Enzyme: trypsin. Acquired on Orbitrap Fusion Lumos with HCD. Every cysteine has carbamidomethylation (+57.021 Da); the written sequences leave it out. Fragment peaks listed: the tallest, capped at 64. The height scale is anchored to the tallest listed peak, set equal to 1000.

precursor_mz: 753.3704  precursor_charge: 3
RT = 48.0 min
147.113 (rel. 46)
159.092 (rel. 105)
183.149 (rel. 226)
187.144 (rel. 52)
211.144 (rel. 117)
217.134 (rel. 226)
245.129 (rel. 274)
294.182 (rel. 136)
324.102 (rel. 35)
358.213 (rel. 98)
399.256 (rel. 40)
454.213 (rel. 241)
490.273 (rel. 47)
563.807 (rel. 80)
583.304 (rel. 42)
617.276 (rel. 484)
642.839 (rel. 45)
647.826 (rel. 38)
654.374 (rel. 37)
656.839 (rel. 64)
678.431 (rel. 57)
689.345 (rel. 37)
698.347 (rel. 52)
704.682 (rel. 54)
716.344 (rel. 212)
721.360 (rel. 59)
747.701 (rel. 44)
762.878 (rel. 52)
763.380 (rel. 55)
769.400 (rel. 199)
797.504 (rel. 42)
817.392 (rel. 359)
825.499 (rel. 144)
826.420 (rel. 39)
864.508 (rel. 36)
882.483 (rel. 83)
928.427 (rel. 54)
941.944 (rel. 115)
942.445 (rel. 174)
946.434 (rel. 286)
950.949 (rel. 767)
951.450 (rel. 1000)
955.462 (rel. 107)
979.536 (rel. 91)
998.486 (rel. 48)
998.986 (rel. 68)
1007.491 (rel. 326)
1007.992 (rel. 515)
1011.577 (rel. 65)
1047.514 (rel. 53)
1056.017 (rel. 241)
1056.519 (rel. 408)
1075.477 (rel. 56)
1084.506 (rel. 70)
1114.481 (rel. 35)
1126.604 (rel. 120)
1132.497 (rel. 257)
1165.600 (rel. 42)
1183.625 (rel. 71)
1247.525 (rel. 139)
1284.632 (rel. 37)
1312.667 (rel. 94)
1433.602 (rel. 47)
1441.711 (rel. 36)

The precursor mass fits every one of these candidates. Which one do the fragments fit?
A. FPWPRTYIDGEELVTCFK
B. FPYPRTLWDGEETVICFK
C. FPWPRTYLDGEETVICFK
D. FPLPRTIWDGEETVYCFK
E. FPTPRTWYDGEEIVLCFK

Choose D, FPLPRTIWDGEETVYCFK. Count the b and y ions that match: 7 for A, 7 for B, 7 for C, 25 for D and 7 for E.

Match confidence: very high
Annotated peaks: 147.113 [y1], 294.182 [y2], 454.213 [y3], 617.276 [y4], 716.344 [y5], 817.392 [y6], 946.434 [y7], 1075.477 [y8], 1132.497 [y9], 1247.525 [y10], 1433.602 [y11], 950.949 [y15²⁺], 1007.491 [y16²⁺], 1056.017 [y17²⁺], 245.129 [b2], 358.213 [b3], 825.499 [b7], 1011.577 [b8], 1126.604 [b9], 563.807 [b9²⁺], 1183.625 [b10], 1312.667 [b11], 656.839 [b11²⁺], 1441.711 [b12], 721.360 [b12²⁺], 928.427 [y7-H2O], 1114.481 [y9-H2O], 941.944 [y15-H2O²⁺], 942.445 [y15-NH3²⁺], 998.486 [y16-H2O²⁺], 998.986 [y16-NH3²⁺], 647.826 [b11-H2O²⁺], 762.878 [b13-H2O²⁺], 217.134 [a2], 797.504 [a7], 747.701 [prec-NH3³⁺], 183.149 [int(PL-CO)], 211.144 [int(PL)], 324.102 [int(YC)], 654.374 [int(PRTIW)], 678.431 [int(PLPRTI)], 769.400 [int(PRTIWD)], 159.092 [imm W], 763.380 [b13-H2O²⁺+i], 951.450 [y15²⁺+i], 1007.992 [y16²⁺+i], 1056.519 [y17²⁺+i]